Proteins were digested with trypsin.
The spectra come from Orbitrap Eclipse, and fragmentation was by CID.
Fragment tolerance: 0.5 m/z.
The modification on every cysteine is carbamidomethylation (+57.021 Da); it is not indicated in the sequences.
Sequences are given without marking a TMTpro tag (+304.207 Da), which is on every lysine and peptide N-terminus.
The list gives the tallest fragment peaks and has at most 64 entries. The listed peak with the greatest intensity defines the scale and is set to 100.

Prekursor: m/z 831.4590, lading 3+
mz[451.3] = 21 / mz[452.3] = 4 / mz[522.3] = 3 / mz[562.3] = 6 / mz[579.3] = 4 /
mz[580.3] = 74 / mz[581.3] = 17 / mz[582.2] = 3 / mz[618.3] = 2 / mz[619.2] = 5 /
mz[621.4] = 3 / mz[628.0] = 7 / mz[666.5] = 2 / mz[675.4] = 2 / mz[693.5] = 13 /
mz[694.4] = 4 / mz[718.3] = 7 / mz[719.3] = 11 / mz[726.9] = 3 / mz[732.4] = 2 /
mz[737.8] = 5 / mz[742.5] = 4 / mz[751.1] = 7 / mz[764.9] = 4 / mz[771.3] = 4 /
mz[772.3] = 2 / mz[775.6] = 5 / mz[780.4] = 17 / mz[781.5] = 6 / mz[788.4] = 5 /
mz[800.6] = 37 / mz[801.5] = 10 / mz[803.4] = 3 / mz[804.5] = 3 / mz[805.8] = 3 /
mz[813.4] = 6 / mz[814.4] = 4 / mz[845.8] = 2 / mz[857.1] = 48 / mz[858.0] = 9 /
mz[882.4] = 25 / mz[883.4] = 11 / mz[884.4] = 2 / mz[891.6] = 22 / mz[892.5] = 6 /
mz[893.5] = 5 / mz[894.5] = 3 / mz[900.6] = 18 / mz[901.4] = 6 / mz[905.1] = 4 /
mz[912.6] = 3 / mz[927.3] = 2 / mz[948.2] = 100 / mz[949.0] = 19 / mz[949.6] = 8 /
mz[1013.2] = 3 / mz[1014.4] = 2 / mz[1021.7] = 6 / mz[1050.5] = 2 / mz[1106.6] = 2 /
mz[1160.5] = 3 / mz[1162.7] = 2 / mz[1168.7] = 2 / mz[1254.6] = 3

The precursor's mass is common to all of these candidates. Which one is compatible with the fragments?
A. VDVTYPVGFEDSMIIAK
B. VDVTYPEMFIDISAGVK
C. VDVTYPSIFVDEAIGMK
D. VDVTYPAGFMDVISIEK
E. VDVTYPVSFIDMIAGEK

Pick D, VDVTYPAGFMDVISIEK.

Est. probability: 99%
Annotated peaks: 451.3 (y1), 580.3 (y2), 780.4 (y4), 618.3 (b3), 719.3 (b4), 882.4 (b5), 1050.5 (b7), 1254.6 (b9), 800.6 (b12++), 857.1 (b13++), 900.6 (b14++), 562.3 (y2-H2O), 675.4 (y3-H2O), 891.6 (b14-H2O++), 948.2 (b15-H2O++), 452.3 (y1 13C), 581.3 (y2 13C), 781.5 (y4 13C), 883.4 (b5 13C)